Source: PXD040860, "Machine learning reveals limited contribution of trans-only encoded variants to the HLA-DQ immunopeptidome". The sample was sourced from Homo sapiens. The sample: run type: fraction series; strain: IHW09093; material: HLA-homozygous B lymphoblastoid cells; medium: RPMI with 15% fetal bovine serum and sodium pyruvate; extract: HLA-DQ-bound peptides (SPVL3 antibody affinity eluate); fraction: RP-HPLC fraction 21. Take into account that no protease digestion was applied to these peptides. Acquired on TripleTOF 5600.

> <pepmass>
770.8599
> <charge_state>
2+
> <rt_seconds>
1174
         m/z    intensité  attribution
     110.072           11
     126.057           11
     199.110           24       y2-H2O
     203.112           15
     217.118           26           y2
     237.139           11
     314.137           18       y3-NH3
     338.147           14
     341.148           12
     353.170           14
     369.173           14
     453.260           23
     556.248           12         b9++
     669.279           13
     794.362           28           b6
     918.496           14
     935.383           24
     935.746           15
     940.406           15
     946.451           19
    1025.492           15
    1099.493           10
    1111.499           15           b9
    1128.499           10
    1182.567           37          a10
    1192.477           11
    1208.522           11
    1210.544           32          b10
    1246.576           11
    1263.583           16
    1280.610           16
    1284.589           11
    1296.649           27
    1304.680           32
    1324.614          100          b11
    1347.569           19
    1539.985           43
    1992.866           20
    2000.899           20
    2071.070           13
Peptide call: FPYRDDVMSVNPT
Certainty: good, 90%
Other contenders: -
Mods: none
Chemical formula: C68H101N17O22S
Monoisotopic mass: 1539.7028 Da
Mass error: +1.6 ppm
Backbone bonds with an ion: 4 of 12
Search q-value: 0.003
From protein: Lysosomal-associated transmembrane protein 4B (LAPTM4B, Q86VI4)
Residues: 231-243
Taxon: Homo sapiens
Neutral mass: 1539.705 Da
Order taken from the database: F1-D6, V7-S9, P12-T13